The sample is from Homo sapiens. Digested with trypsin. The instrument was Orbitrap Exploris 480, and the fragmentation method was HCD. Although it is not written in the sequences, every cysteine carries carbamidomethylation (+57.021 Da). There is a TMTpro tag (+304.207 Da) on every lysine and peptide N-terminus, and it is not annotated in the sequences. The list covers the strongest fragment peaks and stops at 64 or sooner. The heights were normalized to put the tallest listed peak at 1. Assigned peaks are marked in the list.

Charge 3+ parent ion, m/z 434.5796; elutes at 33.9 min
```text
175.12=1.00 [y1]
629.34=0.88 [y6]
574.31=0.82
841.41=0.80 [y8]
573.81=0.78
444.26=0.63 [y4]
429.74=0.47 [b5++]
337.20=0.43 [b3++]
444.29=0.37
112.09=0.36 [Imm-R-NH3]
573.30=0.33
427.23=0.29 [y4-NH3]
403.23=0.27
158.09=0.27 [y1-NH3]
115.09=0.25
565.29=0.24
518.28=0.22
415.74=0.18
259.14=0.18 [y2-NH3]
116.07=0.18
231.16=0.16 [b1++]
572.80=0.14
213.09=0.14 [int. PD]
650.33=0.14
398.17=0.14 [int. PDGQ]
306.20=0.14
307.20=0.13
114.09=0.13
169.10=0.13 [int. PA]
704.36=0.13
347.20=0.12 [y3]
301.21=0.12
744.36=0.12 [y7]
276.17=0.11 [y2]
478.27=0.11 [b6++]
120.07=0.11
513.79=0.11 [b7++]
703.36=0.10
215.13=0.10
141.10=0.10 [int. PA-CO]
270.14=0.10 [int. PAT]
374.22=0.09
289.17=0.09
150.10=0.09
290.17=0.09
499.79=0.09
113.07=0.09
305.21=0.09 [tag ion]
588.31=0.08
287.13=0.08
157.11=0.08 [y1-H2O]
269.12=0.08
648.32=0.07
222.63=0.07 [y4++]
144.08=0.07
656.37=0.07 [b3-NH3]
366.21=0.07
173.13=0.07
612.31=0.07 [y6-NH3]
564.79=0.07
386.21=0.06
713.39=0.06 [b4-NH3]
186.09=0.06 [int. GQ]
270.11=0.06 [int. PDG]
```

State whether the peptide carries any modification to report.
No.

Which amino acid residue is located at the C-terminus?
Residue: arginine (R).

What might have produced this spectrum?
- RPDGQPATR 99%

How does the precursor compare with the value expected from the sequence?
A theoretical m/z of 434.5797 puts the error at -0.2 ppm.

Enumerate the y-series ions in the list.
y1, y2, y3, y4, y6, y7 and y8.

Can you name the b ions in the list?
b1, b3, b5, b6 and b7.